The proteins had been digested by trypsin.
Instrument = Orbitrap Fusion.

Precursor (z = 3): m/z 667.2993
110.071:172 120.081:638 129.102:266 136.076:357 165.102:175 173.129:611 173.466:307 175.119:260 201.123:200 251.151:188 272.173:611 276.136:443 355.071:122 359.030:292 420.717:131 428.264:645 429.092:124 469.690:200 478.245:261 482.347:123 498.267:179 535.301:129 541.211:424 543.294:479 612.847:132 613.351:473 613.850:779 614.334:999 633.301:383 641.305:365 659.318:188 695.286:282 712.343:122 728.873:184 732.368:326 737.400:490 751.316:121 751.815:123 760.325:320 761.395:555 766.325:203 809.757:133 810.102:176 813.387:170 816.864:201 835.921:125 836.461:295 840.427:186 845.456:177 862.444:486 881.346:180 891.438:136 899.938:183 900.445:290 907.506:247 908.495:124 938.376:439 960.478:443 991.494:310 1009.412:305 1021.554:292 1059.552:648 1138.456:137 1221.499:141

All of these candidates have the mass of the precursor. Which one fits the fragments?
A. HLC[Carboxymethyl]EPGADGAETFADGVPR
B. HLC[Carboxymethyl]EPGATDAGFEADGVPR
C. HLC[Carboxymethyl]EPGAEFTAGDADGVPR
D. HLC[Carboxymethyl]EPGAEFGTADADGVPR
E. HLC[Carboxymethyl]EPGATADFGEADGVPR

HLC[Carboxymethyl]EPGADGAETFADGVPR (A). Matched ions (b and y): 17 for A, 9 for B, 9 for C, 9 for D and 9 for E.

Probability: 0.99
Annotation:
- 110.071: Imm-H
- 120.081: Imm-F
- 175.119: y(1)
- 251.151: b(2)
- 272.173: y(2)
- 428.264: y(4)
- 469.690: b(9)^2
- 541.211: b(4)
- 543.294: y(5)
- 614.334: y(6)
- 695.286: b(6)
- 761.395: y(7)
- 766.325: b(7)
- 862.444: y(8)
- 881.346: b(8)
- 938.376: b(9)
- 991.494: y(9)
- 1009.412: b(10)
- 1138.456: b(11)
- 1221.499: b(12)-18